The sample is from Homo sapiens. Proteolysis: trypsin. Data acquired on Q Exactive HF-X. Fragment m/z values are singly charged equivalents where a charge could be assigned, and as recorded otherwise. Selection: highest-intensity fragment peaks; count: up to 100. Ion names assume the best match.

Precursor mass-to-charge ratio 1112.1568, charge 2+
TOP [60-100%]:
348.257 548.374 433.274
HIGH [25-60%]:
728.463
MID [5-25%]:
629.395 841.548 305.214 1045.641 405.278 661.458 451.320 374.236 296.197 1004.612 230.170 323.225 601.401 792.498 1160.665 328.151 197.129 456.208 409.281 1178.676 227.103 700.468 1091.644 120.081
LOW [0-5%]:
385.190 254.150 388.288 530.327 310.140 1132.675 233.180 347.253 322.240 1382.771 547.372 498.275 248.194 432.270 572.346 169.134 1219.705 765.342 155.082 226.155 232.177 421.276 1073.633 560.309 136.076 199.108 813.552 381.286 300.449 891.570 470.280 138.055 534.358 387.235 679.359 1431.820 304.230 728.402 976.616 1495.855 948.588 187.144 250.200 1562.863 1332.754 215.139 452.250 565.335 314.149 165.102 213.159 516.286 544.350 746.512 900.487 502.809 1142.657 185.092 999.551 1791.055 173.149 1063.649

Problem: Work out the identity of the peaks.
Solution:
548.374 → y2
433.274 → b1
728.463 → b4
629.395 → b3
841.548 → b5
305.214 → tag ion
1045.641 → y7
405.278 → a1
661.458 → y3
451.320 → y1
296.197 → internal PVV
1004.612 → b6
601.401 → a3
792.498 → y4
1160.665 → b8-H2O
197.129 → internal PV
409.281 → internal PVVI
1178.676 → b8
700.468 → a4
1091.644 → b7
385.190 → internal PGVM
254.150 → internal PGV
530.327 → b2
1132.675 → y8
1382.771 → y10
498.275 → internal PGVML
572.346 → internal PVVIY
169.134 → internal PV-CO
1219.705 → y9
155.082 → internal PG
1073.633 → b7-H2O
136.076 → Imm-Y
813.552 → a5
891.570 → y5
1431.820 → b11
976.616 → a6
1495.855 → y11
948.588 → y6
1562.863 → b12
1332.754 → b10
213.159 → internal VI
185.092 → internal SP
1791.055 → y14
1063.649 → a7

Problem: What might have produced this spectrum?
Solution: (+304.21)-QPVVIYSSPGVMLPK(+304.21)
Confidence: 99%

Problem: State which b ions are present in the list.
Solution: b1, b2, b3, b4, b5, b6, b7, b8, b10, b11 and b12.

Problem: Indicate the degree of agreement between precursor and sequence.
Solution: The error is -0.2 ppm relative to the theoretical m/z of 1112.1570.

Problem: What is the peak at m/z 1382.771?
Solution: The ion at m/z 1382.771 is y10, corresponding to the last 10 residues (YSSPGVMLPK), charge 1+.